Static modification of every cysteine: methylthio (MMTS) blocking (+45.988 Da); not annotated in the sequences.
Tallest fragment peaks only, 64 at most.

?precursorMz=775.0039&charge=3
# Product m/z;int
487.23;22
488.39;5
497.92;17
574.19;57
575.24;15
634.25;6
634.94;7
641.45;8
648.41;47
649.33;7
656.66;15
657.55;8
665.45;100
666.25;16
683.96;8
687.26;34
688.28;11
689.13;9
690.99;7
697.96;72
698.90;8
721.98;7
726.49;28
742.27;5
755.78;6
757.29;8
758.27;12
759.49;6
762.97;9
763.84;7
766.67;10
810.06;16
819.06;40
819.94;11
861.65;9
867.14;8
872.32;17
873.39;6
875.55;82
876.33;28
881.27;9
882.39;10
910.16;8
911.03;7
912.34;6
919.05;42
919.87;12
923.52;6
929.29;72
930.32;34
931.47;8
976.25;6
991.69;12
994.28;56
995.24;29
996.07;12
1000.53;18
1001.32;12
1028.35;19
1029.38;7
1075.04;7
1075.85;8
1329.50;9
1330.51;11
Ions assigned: 487.23 y3 | 488.39 y3 iso1 | 497.92 b8++ | 574.19 y4 | 575.24 y4 iso1 | 648.41 b11++ | 665.45 y12++ | 687.26 y5 | 688.28 y5 iso1 | 697.96 b12++ | 721.98 y13++ | 726.49 b13++ | 758.27 y6 | 819.06 b15++ | 872.32 y7 | 873.39 y7 iso1 | 875.55 b16++ | 881.27 b7 | 919.05 b17++ | 929.29 y8 | 930.32 y8 iso1 | 976.25 b8-H2O | 994.28 b8 | 995.24 b8 iso1 | 1000.53 b18++ | 1028.35 y9 | 1029.38 y9 iso1 | 1075.04 b19++ | 1329.50 y12
Putative peptide: ERPVCTCLPGFVGNALSYCR, 99%
Calculated mass: 2321.9910 Da; Mass error: -0.5 ppm; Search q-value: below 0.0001; Protein: EGF-like domain-containing protein (BEMITA_LOCUS4861, A0A9P0C472); Residues: 334-353; Species: Bemisia tabaci; Neutral mass: 2321.990 Da

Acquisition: The sample was sourced from Bemisia tabaci. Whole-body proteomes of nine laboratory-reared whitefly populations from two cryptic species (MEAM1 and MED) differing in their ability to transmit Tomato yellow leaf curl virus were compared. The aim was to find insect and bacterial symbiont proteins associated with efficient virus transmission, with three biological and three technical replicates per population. The sample: material: whole adult insects; medium: cotton seedlings. Protease: trypsin. Tandem mass spectra were obtained on LTQ Orbitrap Velos. The fragment scans are low resolution (about ±0.5 m/z).